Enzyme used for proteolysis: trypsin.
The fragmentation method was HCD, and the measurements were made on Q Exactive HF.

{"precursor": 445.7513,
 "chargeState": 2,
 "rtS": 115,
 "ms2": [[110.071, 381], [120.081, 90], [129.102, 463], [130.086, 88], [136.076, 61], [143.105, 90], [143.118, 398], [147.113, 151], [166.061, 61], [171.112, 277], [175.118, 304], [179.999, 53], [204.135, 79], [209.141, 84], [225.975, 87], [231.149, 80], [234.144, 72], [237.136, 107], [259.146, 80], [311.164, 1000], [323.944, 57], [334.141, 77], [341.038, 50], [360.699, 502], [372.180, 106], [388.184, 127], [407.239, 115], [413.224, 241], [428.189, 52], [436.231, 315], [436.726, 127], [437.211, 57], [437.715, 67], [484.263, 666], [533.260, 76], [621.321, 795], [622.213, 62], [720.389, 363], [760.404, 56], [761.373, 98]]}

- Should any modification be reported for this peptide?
  No modification to report.

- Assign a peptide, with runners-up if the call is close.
  GIVHATHR (confidence 99%)

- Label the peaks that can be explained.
  y5^2 311.16
y5 621.32
y4 484.26
y6^2 360.70
a2 143.12
Imm-H 110.07
y6 720.39
y1 175.12
b2 171.11
y3 413.22
b4 407.24
internal-VH 237.14
internal-VH-CO 209.14